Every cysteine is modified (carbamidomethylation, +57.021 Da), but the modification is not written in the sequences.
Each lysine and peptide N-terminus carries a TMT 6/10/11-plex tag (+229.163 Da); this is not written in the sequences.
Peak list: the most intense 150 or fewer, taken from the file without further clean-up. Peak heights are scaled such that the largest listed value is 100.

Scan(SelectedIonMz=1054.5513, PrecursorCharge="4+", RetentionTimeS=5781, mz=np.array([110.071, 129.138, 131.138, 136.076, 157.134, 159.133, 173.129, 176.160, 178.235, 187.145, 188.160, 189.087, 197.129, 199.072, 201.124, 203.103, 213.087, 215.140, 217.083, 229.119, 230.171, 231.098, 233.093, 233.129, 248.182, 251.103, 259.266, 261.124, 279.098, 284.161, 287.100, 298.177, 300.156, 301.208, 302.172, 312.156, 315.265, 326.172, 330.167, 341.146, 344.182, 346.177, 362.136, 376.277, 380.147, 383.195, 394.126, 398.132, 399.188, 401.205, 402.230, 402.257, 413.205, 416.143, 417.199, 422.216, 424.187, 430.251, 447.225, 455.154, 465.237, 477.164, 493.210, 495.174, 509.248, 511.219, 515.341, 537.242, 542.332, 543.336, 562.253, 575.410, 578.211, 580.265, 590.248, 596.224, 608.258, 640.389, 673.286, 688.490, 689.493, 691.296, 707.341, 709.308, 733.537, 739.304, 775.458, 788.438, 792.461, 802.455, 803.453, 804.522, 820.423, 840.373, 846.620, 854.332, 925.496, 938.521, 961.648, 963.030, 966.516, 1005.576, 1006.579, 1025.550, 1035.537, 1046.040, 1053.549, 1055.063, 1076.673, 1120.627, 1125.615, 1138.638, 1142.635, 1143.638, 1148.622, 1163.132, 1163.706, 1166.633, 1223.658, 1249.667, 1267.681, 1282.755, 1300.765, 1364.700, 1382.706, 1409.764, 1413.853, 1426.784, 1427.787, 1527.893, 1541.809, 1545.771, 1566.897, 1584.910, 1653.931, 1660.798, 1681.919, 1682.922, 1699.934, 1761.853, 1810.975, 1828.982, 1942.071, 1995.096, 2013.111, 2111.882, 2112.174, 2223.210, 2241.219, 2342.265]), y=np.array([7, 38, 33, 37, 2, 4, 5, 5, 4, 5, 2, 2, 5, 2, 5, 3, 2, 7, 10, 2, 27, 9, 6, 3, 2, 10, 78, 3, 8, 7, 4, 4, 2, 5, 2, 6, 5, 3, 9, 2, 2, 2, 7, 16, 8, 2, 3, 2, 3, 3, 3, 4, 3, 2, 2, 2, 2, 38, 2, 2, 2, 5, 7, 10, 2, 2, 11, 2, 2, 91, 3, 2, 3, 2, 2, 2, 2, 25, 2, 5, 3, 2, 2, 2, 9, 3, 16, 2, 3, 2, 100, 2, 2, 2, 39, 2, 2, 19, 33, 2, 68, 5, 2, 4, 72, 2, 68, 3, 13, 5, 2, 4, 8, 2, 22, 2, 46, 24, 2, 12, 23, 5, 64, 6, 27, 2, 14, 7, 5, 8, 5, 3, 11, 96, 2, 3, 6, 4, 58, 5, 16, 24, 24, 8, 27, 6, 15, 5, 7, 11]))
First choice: AELPYYSLTDYDTLTEVALENGNIHSDDLKK (prob. 0.99)
Mods: only the fixed ones; Elemental formula: C180[13C]12H299N40[15N]3O62; Error: -2.8 ppm; Cleavages seen: 23 of 30; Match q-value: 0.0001; Protein's organism: Bacillus subtilis; Residues the ladder does not order: S7-L8, L14-T15, E16-N21
Fragment annotation:
y1	376.277
y2	733.537
y3	846.620
y4	961.648
y5	1076.673
y6	1163.706
y7	1300.765
y8	1413.853
y9	1527.893
y10	1584.910
y16^2+	1120.627
b1	301.208
b2	430.251
b3	543.336
b4	640.389
b5	803.453
b6	966.516
b8	1166.633
b9	1267.681
b10	1382.706
b11	1545.771
b12	1660.798
b13	1761.853
y7-18	1282.755
y10-18	1566.897
y11-17	1681.919
y12-17	1810.975
y14-17	1995.096
y16-17	2223.210
b7-18	1035.537
b8-18	1148.622
b9-18	1249.667
b10-18	1364.700
a2	402.257
a3	515.341
a5	775.458
a6	938.521
a8	1138.638
int SL-28	173.129
int LT-28	187.145
int TD-28	189.087
int LT-18	197.129
int TD-18	199.072
int SL	201.124
int TE-28	203.103
int TE-18	213.087
int LT	215.140
int TD	217.083
int EV	229.119
int TE	231.098
int YS-18	233.093
int PY-28	233.129
int YS	251.103
int PY	261.124
int DY	279.098
int SLT-18	284.161
int EVA	300.156
int SLT	302.172
int LTD-18	312.156
int LTE-18	326.172
int LTD	330.167
int LTE	344.182
int TDY-18	362.136
int TDY	380.147
int DYD	394.126
int TEVA	401.205
int SLTD	417.199
int GNIH	422.216
int PYY	424.187
int HSDD	455.154
int YSLT	465.237
int TDYD	495.174
int PYYS	511.219
Imm-H	110.071
Imm-Y	136.076
intact tag	230.171
reporter ion	129.138
reporter ion	131.138
y11-17 M+1	1682.922

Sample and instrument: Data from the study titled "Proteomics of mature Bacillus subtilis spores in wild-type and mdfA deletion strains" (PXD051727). The sample was prepared from Bacillus subtilis PY79. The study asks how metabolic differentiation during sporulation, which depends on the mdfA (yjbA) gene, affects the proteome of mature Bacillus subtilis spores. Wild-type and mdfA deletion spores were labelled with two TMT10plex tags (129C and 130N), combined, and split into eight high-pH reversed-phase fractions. Sample conditions: strain: PY79; material: mature spores; extract: high pH reversed-phase peptide fraction; fraction: 3. Digestion enzyme: trypsin. The spectra were recorded on Orbitrap Fusion.